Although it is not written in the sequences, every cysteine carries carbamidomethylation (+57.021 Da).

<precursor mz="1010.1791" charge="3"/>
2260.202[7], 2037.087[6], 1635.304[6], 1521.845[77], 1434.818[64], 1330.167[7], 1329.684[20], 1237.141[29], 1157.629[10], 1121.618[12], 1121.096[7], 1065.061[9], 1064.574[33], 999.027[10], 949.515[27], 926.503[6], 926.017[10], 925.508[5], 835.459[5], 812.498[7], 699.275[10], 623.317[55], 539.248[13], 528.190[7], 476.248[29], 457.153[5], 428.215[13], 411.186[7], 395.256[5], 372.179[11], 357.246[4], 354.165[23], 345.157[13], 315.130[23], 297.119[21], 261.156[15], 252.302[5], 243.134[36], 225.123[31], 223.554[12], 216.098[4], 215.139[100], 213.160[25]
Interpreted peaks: 261.156 -> y2 +NK, 476.248 -> y4 +SQ, 623.317 -> y5 +F, 835.459 -> y7 +LV, 949.515 -> y8 +N, 1434.818 -> y12, 1521.845 -> y13 +S, 925.508 -> y16++ +TNI, 1064.574 -> y18++ +MF, 1121.096 -> y19++ +L, 243.134 -> b2 +EL, 372.179 -> b3 +E, 225.123 -> b2-H2O, 354.165 -> b3-H2O, 411.186 -> b4-H2O, 539.248 -> b5-H2O, 699.275 -> b6-H2O, 215.139 -> a2, 213.160 -> LV internal, 216.098 -> TN internal, 297.119 -> EGQ-H2O internal, 315.130 -> EGQ internal, 345.157 -> CAL internal, 428.215 -> LEGQ internal, 926.017 -> y16++ iso1
Rank 1: ELEGQCALMFTNISPFKLNLVFSQNK
How sure: 99%
Competing matches: none found
Chemical formula: C136H214N34O40S2; Calculated monoisotopic mass: 3027.5198 Da; Explained intensity: 80%; Bond coverage: 12 of 25; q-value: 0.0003; From protein: Large ribosomal subunit protein uL10 (rpl10p, A0A060HH77); Position in protein: 87-112; Species: Nitrososphaera viennensis; Precursor neutral mass: 3027.515 Da

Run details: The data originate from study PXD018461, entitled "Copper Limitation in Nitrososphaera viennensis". Sample from Nitrososphaera viennensis EN76. Cleaved with trypsin. The mass spectrometer was Q Exactive Plus. Fragments with a clear isotope pattern were recalculated as singly charged ions.